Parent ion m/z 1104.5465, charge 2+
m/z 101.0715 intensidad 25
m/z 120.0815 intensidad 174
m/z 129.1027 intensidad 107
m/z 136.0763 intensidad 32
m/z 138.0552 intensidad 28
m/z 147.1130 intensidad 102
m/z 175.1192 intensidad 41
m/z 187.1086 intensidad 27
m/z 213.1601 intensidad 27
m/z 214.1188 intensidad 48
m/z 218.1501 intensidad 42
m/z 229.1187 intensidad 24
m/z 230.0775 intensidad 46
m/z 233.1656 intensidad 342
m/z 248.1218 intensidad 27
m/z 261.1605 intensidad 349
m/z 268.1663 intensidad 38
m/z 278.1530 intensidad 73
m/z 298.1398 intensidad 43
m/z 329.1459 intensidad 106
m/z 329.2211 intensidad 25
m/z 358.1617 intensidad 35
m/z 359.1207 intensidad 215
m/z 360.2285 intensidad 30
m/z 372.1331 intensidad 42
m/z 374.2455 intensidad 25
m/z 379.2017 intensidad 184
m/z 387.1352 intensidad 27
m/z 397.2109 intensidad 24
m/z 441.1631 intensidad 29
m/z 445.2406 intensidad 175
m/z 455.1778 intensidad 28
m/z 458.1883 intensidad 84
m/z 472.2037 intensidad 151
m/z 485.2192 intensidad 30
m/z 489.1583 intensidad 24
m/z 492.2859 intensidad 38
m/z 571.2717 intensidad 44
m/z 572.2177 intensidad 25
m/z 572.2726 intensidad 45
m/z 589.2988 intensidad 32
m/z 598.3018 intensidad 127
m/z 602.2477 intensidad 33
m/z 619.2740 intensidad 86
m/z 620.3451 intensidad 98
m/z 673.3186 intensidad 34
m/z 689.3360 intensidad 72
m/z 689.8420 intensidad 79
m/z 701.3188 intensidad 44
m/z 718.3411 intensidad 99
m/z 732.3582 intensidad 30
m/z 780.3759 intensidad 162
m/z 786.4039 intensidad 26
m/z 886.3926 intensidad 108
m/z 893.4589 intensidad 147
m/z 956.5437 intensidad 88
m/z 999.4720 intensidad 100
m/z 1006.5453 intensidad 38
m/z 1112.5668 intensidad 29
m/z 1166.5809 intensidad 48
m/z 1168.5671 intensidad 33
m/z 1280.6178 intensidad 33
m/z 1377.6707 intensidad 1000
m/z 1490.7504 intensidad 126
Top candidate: FIVNDELPNC[Carbamidomethyl]ILC[Carbamidomethyl]GAITMK 99%
Mods: carbamidomethylation on C10 and carbamidomethylation on C13 | Error: -0.2 ppm | Backbone bonds with an ion: 15 of 18 | Source protein: Dimethylaniline monooxygenase [N-oxide-forming] 4 (FMO4, P31512)
Matched peaks: 147.11 y1; 278.15 y2; 379.20 y3; 492.29 y4; 620.35 y6; 780.38 y7; 893.46 y8; 1006.55 y9; 1166.58 y10; 1280.62 y11; 1377.67 y12; 689.34 y12++; 1490.75 y13; 261.16 b2; 360.23 b3; 589.30 b5; 718.34 b6; 129.10 y1-H2O; 572.27 b5-NH3; 701.32 b6-NH3; 233.17 a2; 213.16 int. IV; 214.12 int. VN; 230.08 int. ND; 329.15 int. VND; 358.16 int. DEL; 359.12 int. NDE; 372.13 int. PNC[Carbamidomethyl]; 458.19 int. VNDE; 472.20 int. NDEL; 485.22 int. LPNC[Carbamidomethyl]; 598.30 int. PNC[Carbamidomethyl]IL; 120.08 imm(F); 689.84 y12++ isotope

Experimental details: The sample originates from Homo sapiens. Conditions of this sample: material: kidney tissue; method: LC-MS/MS, Q Exactive HF. Digestion protease: trypsin. Fragmentation was done with HCD.